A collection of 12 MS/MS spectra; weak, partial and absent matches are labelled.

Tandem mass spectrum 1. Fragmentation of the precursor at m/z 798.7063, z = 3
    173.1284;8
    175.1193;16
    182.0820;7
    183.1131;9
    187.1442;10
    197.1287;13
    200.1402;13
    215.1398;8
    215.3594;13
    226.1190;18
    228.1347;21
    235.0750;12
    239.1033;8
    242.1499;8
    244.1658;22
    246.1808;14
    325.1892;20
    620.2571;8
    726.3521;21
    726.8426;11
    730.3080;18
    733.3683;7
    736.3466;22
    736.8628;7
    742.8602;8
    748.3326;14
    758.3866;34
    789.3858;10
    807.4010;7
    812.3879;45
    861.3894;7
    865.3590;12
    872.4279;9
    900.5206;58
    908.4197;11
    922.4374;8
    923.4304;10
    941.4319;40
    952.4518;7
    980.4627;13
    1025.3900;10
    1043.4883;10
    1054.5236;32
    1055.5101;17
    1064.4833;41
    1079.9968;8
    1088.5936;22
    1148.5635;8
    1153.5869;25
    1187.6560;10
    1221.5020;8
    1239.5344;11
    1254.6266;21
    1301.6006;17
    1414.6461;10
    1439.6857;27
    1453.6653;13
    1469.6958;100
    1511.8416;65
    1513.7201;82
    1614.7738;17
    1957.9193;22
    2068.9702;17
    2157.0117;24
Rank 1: KTDEDFEC[Carbamidomethyl]LTVLEGHENEVK as its M+2 isotope
Match probability: 90%
Annotated peaks: 246.1808 y2 | 620.2571 b10 2+ | 726.3521 b12 2+ | 812.3879 y7 | 865.3590 b7 | 923.4304 y8-H2O | 941.4319 y8 | 1025.3900 b8 | 1054.5236 y9 | 1153.5869 y10 | 1221.5020 b10-H2O | 1239.5344 b10 | 1254.6266 y11

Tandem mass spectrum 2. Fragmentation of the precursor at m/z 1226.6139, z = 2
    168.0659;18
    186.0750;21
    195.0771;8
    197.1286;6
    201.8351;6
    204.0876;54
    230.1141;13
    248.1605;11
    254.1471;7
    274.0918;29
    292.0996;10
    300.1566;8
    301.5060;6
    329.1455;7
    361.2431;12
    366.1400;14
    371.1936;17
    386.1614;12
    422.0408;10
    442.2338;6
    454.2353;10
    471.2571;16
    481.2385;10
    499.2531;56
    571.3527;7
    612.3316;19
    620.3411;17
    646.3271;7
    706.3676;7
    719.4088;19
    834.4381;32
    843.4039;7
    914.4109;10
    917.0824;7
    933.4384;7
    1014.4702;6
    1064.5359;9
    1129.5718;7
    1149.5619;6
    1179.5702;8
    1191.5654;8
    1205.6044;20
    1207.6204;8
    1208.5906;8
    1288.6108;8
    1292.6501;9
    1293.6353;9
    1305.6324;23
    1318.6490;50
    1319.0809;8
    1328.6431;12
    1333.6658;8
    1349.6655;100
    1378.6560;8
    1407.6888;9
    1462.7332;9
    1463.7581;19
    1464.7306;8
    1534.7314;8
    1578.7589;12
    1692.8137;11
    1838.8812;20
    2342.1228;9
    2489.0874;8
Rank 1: DAIAAGIFNDLGSGSNIDVC[Carbamidomethyl]VITK as its M+2 isotope
Match probability: 90%
Other contenders: DAIAAGIFN[Deamidated]DLGSGSNIDVC[Carbamidomethyl]VITK as its M+1 isotope (prob. 10%)
Annotated peaks, assuming the first: 248.1605 y2 | 300.1566 b3 | 361.2431 y3 | 371.1936 b4 | 442.2338 b5 | 471.2571 a6 | 481.2385 b6-H2O | 499.2531 b6 | 612.3316 b7 | 620.3411 y5 | 719.4088 y6 | 834.4381 y7 | 1205.6044 y11 | 1292.6501 y12 | 1349.6655 y13 | 1462.7332 y14 | 1838.8812 y17

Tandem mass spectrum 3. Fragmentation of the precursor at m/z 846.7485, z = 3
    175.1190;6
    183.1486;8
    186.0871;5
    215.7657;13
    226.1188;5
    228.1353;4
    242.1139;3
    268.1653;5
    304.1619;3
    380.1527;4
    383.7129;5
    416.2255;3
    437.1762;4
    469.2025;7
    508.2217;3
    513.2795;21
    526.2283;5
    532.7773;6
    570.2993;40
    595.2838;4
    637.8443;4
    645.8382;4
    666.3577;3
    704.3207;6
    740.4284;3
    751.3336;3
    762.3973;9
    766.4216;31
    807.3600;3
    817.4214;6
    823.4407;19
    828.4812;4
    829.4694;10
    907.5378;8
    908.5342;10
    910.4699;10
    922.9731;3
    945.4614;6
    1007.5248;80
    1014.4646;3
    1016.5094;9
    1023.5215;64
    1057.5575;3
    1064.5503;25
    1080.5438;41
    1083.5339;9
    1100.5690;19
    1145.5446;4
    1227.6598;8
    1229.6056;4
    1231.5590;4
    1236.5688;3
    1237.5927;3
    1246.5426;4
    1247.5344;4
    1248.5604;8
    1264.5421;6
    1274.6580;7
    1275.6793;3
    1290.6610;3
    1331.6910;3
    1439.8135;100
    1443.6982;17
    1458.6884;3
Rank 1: GDAGPAGPAGP[Oxidation]AGNTGPLGPSGPVGPP[Oxidation]GAR
Match probability: 35%
Annotated peaks: 175.1190 y1 | 226.1188 internal AGP | 242.1139 internal AGP[Oxidation] | 268.1653 internal GPL | 380.1527 b5-H2O | 383.7129 y8 2+ | 416.2255 y4 | 469.2025 b6 | 508.2217 b7-H2O | 513.2795 y5 | 526.2283 b7 | 532.7773 y12 2+ | 570.2993 y6 | 637.8443 y14 2+ | 666.3577 y15 2+ | 751.3336 b10 | 766.4216 y8 | 823.4407 y9 | 910.4699 y10 | 922.9731 y21 2+ | 1007.5248 y11 | 1064.5503 y12 | 1246.5426 b16-H2O | 1247.5344 b16-NH3 | 1264.5421 b16 | 1331.6910 y15

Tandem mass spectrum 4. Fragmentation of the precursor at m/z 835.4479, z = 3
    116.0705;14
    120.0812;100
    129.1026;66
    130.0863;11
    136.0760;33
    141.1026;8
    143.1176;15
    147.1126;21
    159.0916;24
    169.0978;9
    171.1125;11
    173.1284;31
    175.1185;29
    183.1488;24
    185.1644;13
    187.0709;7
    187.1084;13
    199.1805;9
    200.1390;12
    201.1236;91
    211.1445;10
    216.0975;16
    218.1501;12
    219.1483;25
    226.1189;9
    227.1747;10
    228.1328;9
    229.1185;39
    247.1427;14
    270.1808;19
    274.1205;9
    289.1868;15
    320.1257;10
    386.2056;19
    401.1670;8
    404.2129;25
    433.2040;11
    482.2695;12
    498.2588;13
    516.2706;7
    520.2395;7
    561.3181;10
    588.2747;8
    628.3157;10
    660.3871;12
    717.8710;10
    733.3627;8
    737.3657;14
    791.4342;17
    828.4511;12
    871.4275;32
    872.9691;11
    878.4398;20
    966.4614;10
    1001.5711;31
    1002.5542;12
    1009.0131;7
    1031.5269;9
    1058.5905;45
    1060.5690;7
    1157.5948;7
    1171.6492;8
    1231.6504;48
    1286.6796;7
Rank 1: DLDGFLVGGASLKPEFIDIIN[Deamidated]AKA
Match probability: 90%
Annotated peaks: 120.0812 F immonium | 200.1390 y2-H2O | 201.1236 a2 | 216.0975 internal GAS | 218.1501 y2 | 229.1185 b2 | 270.1808 internal LVG | 289.1868 y3 | 320.1257 internal DGF | 386.2056 y4-H2O | 401.1670 b4 | 404.2129 y4 | 872.9691 y17 2+ | 1231.6504 y11

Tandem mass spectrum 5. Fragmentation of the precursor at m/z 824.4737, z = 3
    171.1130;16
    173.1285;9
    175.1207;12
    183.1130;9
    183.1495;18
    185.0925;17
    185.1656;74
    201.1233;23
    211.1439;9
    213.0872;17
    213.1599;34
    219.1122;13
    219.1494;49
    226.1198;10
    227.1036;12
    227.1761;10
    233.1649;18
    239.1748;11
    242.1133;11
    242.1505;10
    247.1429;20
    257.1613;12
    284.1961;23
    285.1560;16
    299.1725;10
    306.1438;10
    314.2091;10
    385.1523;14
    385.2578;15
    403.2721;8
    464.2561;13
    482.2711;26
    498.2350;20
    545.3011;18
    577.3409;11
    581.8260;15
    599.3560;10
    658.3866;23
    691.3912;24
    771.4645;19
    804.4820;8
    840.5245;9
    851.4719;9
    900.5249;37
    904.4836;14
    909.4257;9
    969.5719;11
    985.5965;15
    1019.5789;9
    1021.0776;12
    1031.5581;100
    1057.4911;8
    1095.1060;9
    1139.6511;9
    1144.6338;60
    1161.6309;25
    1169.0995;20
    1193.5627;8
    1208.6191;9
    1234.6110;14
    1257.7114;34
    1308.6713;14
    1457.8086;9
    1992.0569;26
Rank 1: IGLFGGAGVGK[Carbamidomethyl]TVLIMELINNVAK
Match probability: 35%
Annotated peaks: 171.1130 b2 | 201.1233 y2-NH3 | 284.1961 b3 | 285.1560 internal NVA | 314.2091 internal TVL | 545.3011 b6 | 658.3866 y6 | 771.4645 y7 | 900.5249 y8 | 1021.0776 b20 2+ | 1031.5581 y9 | 1144.6338 y10 | 1257.7114 y11

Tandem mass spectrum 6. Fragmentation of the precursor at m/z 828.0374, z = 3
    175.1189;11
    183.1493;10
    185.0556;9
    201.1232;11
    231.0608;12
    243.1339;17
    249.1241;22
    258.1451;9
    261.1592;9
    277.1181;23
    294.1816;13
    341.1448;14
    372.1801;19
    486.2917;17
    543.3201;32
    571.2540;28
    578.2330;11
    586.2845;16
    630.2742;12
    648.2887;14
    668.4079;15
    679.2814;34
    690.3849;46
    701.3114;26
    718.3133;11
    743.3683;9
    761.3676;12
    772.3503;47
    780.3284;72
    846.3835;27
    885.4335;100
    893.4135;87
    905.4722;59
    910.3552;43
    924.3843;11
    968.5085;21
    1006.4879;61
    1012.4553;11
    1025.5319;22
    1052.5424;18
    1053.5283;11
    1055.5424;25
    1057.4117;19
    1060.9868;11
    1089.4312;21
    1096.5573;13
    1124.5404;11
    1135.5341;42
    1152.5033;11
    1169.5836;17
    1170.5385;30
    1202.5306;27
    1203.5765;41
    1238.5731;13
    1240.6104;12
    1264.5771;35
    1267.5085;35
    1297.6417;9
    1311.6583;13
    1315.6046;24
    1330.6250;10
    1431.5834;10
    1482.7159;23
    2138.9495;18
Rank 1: DDIEDEH[Carbamidomethyl]LQDYFSQFGPIEK
Match probability: 20%
Other contenders: DDIEDE[Carbamidomethyl]HLQDYFSQFGPIEK (prob. 5%); DDIE[Carbamidomethyl]DEHLQDYFSQFGPIEK (prob. 5%); DDIED[Carbamidomethyl]EHLQDYFSQFGPIEK (prob. 5%)
Annotated peaks, assuming the first: 231.0608 b2 | 258.1451 y2-H2O | 486.2917 y4 | 543.3201 y5 | 690.3849 y6 | 780.3284 b12-H2O 2+ | 905.4722 y8 | 1052.5424 y9 | 1060.9868 y17-H2O 2+ | 1267.5085 b10 | 1330.6250 y11 | 2138.9495 y17

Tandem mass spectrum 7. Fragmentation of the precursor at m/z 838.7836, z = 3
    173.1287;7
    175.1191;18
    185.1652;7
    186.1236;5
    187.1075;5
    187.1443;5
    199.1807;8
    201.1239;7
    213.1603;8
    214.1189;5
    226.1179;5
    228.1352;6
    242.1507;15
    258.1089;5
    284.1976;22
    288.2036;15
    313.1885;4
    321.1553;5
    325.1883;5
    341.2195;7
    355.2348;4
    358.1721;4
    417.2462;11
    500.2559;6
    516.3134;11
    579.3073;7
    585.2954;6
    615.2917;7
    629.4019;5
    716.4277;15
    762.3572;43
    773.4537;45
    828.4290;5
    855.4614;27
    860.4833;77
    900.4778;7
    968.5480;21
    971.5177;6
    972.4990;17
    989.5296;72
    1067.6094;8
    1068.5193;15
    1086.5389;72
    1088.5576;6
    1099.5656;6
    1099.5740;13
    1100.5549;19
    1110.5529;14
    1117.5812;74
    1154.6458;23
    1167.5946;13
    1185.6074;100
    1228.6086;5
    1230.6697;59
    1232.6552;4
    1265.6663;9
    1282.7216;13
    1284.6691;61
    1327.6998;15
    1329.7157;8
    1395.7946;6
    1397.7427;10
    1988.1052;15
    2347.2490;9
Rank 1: SVYAH[Carbamidomethyl]FPINVVIQESGSLVEIR
Match probability: 55%
Other contenders: [Carbamidomethyl]-SVYAHFPINVVIQESGSLVEIR (prob. 15%)
Annotated peaks, assuming the first: 173.1287 internal SL-CO | 175.1191 y1 | 185.1652 internal VI-CO | 186.1236 internal NV-CO | 187.1075 b2 | 201.1239 internal SL | 213.1603 internal VI | 214.1189 internal NV | 228.1352 internal IN | 242.1507 internal IQ | 258.1089 internal QE | 288.2036 y2 | 313.1885 internal NVV | 325.1883 internal PIN | 341.2195 internal VIQ | 417.2462 y3 | 516.3134 y4 | 615.2917 b5 | 629.4019 y5 | 716.4277 y6 | 762.3572 b6 | 773.4537 y7 | 860.4833 y8 | 971.5177 y9-H2O | 972.4990 b8 | 989.5296 y9 | 1068.5193 b9-H2O | 1086.5389 b9 | 1099.5740 y10-H2O | 1100.5549 y10-NH3 | 1117.5812 y10 | 1167.5946 b10-H2O | 1185.6074 b10 | 1230.6697 y11 | 1284.6691 b11 | 1397.7427 b12

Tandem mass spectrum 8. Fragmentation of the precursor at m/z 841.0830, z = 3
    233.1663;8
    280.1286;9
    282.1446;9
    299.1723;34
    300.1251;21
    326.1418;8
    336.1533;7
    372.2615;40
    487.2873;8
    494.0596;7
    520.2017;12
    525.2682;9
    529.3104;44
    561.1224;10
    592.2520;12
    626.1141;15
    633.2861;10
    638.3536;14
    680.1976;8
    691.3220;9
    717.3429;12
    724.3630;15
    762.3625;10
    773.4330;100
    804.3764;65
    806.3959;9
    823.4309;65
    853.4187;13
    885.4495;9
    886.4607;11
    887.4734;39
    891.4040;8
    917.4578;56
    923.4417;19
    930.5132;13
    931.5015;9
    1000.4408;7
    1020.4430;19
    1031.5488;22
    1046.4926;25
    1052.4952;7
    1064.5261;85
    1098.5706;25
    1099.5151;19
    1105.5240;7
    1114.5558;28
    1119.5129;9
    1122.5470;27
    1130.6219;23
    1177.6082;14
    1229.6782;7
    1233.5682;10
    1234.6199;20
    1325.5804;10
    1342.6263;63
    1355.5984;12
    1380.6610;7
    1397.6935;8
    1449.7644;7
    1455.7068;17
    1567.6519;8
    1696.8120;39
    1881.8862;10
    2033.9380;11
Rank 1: VPEAQLGQPSDYGLFLSDDDPKK as its M+2 isotope
Match probability: 99%
Annotated peaks: 299.1723 internal QLG | 372.2615 y3 | 487.2873 y4 | 520.2017 internal PSDYG | 525.2682 b5 | 633.2861 internal PSDYGL | 638.3536 b6 | 717.3429 y6 | 804.3764 y7 | 806.3959 b8-NH3 | 823.4309 b8 | 917.4578 y8 | 1064.5261 y9 | 1105.5240 b11-NH3 | 1122.5470 b11 | 1177.6082 y10 | 1234.6199 y11 | 1342.6263 b13 | 1380.6610 y12-NH3 | 1397.6935 y12 | 1455.7068 b14 | 1696.8120 y15 | 1881.8862 y17

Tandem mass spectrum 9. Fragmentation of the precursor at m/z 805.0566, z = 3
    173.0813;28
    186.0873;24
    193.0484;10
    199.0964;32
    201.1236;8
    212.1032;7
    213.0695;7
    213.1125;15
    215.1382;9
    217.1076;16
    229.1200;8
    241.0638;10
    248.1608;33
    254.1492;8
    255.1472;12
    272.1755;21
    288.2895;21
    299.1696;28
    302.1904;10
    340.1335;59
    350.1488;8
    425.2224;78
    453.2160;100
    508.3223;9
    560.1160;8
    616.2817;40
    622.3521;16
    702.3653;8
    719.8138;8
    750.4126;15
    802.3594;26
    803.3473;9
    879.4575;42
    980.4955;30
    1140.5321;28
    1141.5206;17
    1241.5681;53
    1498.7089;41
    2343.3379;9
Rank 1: C[Pyro-carbamidomethyl]PVLYWLSGLTC[Carbamidomethyl]TEQNFITK
Match probability: 75%
Annotated peaks: 201.1236 internal LS | 213.0695 a2 | 215.1382 internal LT | 241.0638 b2 | 248.1608 y2 | 340.1335 b3 | 350.1488 internal YW | 425.2224 a4 | 453.2160 b4 | 508.3223 y4 | 616.2817 b5 | 622.3521 y5 | 750.4126 y6 | 802.3594 b6 | 879.4575 y7 | 980.4955 y8 | 1140.5321 y9 | 1241.5681 y10 | 1498.7089 y13

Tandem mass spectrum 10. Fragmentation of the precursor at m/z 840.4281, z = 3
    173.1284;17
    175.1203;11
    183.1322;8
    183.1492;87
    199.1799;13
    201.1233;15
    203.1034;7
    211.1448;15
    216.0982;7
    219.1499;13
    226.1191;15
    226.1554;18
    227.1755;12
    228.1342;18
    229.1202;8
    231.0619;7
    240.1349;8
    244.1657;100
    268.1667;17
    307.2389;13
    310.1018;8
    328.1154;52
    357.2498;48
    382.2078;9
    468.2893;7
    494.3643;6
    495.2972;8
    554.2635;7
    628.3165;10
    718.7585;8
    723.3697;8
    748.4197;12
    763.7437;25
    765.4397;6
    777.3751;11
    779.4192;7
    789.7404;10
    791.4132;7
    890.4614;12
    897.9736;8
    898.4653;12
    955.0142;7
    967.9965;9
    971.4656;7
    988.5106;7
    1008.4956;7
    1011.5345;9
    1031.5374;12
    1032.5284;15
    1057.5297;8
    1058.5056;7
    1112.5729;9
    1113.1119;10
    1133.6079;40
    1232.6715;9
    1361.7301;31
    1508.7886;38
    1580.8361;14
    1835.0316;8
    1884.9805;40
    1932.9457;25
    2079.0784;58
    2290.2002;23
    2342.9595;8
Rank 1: DDPIGNLNTAFEVAEK[Carbamidomethyl]YLDIPK
Match probability: 60%
Other contenders: DDPIGNLNTAFEVAE[Carbamidomethyl]KYLDIPK (prob. 10%)
Annotated peaks, assuming the first: 226.1554 y2-H2O | 231.0619 b2 | 244.1657 y2 | 268.1667 internal PIG | 310.1018 b3-H2O | 328.1154 b3 | 357.2498 y3 | 382.2078 internal PIGN | 748.4197 y6 | 763.7437 y20 3+ | 897.9736 y15 2+ | 1011.5345 y17 2+ | 1031.5374 y18-NH3 2+ | 1133.6079 y9 | 1232.6715 y10 | 1361.7301 y11 | 1508.7886 y12 | 2079.0784 y18

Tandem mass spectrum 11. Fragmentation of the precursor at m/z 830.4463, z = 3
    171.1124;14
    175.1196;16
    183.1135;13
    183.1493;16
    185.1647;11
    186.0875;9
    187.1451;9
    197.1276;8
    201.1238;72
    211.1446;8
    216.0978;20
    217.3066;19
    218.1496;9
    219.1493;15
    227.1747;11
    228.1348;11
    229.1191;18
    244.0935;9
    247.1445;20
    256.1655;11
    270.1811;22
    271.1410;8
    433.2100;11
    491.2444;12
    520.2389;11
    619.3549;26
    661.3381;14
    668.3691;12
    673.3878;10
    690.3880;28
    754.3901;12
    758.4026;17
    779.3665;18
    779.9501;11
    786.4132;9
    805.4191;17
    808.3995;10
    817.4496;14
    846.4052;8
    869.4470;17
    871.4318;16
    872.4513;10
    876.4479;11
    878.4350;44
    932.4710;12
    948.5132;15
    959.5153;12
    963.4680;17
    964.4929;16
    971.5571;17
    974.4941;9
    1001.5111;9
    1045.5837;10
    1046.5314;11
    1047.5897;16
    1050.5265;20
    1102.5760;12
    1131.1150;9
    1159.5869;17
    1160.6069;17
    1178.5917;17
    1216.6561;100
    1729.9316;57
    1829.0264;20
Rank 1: DLDGFLVGGASLKPE[Carbamidomethyl]FIDIINAK
Match probability: 35%
Annotated peaks: 186.0875 internal GGA | 201.1238 a2 | 216.0978 internal GAS | 218.1496 y2 | 229.1191 b2 | 270.1811 internal LVG | 433.2100 internal LDGF | 673.3878 y6 | 971.5571 y18 2+ | 1102.5760 y9-NH3 | 1131.1150 y21 2+ | 1216.6561 y10 | 1729.9316 y16 | 1829.0264 y17

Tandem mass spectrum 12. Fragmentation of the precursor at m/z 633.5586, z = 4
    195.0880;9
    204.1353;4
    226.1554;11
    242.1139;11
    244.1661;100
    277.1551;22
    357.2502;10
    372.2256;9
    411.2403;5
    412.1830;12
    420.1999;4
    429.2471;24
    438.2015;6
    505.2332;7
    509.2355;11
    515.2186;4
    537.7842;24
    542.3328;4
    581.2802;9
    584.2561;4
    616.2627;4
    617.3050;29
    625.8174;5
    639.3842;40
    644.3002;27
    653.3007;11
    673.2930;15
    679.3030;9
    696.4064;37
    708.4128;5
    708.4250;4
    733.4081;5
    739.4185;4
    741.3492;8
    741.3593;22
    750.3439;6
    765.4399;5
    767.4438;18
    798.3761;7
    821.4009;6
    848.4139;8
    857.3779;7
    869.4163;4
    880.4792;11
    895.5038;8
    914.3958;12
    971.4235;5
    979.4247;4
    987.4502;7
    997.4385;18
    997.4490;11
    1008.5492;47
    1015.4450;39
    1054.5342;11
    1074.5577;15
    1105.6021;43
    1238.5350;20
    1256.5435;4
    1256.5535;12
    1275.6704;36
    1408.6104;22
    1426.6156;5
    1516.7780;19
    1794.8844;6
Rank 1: GDRGETGPSGTP[Oxidation]GAP[Oxidation]GPP[Oxidation]GAAGPIGPAGK
Match probability: 70%
Annotated peaks: 204.1353 y2 | 242.1139 internal GPS | 372.2256 y4 | 412.1830 internal P[Oxidation]GAP[Oxidation]G | 429.2471 y5 | 438.2015 internal P[Oxidation]GPP[Oxidation]G | 509.2355 internal P[Oxidation]GAP[Oxidation]GP | 515.2186 b5 | 542.3328 y6 | 584.2561 b13-H2O 2+ | 639.3842 y7 | 673.2930 b7 | 696.4064 y8 | 767.4438 y9 | 857.3779 b9 | 895.5038 y11 | 914.3958 b10 | 987.4502 a11 | 997.4385 b11-H2O | 1008.5492 y12 | 1015.4450 b11 | 1105.6021 y13 | 1238.5350 b14-H2O | 1256.5535 b14 | 1275.6704 y15 | 1408.6104 b16-H2O | 1426.6156 b16 | 1516.7780 y18

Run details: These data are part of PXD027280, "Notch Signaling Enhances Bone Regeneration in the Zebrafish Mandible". Species sampled: Danio rerio. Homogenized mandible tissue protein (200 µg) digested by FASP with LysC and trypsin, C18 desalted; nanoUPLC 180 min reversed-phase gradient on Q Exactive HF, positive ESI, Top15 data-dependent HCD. Proteolysis was carried out with trypsin. Note that the instrument was Q Exactive HF. The software merged each recognised isotope cluster into one peak at charge 1.